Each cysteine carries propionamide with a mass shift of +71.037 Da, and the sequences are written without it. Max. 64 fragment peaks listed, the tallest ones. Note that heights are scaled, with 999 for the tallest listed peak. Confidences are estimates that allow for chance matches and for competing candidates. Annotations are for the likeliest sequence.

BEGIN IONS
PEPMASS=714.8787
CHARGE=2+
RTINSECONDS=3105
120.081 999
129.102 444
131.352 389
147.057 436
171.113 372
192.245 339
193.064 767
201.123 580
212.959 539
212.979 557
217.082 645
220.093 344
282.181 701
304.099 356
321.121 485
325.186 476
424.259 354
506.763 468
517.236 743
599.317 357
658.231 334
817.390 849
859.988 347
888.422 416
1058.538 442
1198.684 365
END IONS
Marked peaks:
| m/z | ion |
|---|---|
| 193.06 | y1 +C |
| 321.12 | y2 +Q |
| 517.24 | y4 +PV |
| 817.39 | y7 +GKD |
| 888.42 | y8 +A |
| 1058.54 | y10 +GL |
| 201.12 | b2 +VT |
| 304.10 | y2-NH3 |
| 282.18 | b3-H2O |
| 171.11 | int(VA) |
| 325.19 | int(PVQ) |
Proposed peptides:
1. VTVAGLAGKDPVQC (prob. 99%)
PTMs: only the fixed ones; Elemental formula: C61H105N17O20S; Monoisotopic mass: 1427.7443 Da; Share of listed intensity explained: 47%; Backbone bonds with an ion: 7 of 13; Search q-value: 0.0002; Protein's organism: Bos taurus; Termini: one end was not made by the enzyme; Order not shown by the fragments: V1-T2, V3-A4, G5-L6, G8-D10, P11-V12

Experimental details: The sample analysed here came from Bos taurus. Experimental condition: strain: German Holstein; material: kidney cortex and medulla; medium: total mixed ration, 15% crude protein. Protease: trypsin. Instrument for these spectra: Q Exactive HF.